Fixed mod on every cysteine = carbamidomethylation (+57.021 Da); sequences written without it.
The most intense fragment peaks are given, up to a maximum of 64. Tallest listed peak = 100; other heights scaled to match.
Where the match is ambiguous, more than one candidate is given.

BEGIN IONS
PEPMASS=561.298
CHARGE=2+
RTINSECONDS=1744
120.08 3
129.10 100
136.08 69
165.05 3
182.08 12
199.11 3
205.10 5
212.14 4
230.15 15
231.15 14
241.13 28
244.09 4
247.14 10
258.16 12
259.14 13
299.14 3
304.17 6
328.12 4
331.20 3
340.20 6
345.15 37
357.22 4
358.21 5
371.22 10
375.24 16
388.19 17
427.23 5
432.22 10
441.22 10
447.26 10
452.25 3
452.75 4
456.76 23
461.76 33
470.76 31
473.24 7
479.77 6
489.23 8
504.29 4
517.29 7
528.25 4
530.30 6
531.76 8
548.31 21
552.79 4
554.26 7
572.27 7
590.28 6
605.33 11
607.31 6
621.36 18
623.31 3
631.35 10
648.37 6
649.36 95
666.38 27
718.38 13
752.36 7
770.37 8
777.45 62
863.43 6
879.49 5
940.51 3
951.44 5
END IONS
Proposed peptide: K(+42.05)FETTKYY
Match probability: 30%
Alternative assignments: nothing close
Peak identities: 649.36 (b5) | 136.08 (immonium Y) | 777.45 (b6) | 345.15 (y2) | 461.76 (b7-H2O^2+) | 470.76 (b7^2+) | 548.31 (b4) | 621.36 (a5) | 230.15 (int(TK)) | 182.08 (y1) | 447.26 (b3) | 631.35 (b5-H2O) | 473.24 (y3) | 530.30 (b4-H2O) | 951.44 (y7) | 552.79 (precursor-NH3^2+) | 212.14 (int(TK-H2O)) | 331.20 (int(TTK)) | 120.08 (immonium F) | 940.51 (b7)

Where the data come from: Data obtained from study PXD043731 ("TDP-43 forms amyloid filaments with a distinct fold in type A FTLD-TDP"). The material is from Homo sapiens. The protein sample was treated with chymotrypsin for digestion. Instrument and fragmentation method: Orbitrap Eclipse, HCD.